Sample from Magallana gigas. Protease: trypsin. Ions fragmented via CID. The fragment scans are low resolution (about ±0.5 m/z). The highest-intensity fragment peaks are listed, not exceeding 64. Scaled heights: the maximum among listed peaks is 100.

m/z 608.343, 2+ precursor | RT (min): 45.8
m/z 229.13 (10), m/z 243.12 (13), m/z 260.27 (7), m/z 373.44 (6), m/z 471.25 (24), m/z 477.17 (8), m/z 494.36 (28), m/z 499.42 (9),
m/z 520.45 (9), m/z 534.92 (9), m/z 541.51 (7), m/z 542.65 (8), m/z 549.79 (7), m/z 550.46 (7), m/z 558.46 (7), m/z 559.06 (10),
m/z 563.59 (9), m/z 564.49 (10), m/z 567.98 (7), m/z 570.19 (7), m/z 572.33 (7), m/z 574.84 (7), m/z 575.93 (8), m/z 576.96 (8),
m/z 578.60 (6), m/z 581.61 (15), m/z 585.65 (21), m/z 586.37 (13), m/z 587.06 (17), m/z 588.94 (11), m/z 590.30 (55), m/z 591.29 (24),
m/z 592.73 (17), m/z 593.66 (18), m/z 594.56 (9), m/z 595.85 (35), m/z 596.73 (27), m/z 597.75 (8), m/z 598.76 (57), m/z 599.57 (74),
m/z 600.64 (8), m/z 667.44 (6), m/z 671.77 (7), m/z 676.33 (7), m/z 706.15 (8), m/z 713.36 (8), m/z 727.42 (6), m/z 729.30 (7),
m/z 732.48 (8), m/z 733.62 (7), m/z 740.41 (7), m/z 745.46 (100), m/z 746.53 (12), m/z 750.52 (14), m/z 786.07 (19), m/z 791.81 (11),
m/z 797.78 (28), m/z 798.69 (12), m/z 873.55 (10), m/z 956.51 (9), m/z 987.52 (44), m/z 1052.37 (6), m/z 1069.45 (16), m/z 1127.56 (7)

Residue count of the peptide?
It contains 10 residues.

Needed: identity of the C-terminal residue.
Lysine, K.

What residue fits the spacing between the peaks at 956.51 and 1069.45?
The gap equals 112.94 and corresponds to leucine or isoleucine (L/I), which has a residue mass of 113.08.

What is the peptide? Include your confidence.
VENQPQFLLK
Confidence: secure
Close rivals: none found

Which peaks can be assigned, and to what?
m/z 229.13: b2
m/z 243.12: y2-NH3
m/z 260.27: y2
m/z 471.25: b4
m/z 494.36: y8^2
m/z 520.45: y4
m/z 559.06: y9^2
m/z 599.57: precursor-H2O^2
m/z 727.42: y6-H2O
m/z 745.46: y6
m/z 746.53: y6 isotope
m/z 873.55: y7
m/z 956.51: b8
m/z 987.52: y8
m/z 1052.37: b9-NH3
m/z 1069.45: b9

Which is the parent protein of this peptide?
Thioredoxin domain-containing protein (A0A8W8HSJ8), residues 775 to 784 (shared; other genes: 1).

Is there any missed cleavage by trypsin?
No site was missed.

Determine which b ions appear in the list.
b2, b4, b8 and b9.

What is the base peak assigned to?
The peak at m/z 745.46 comes from y6, that is, the last 6 residues (PQFLLK), charge 1+.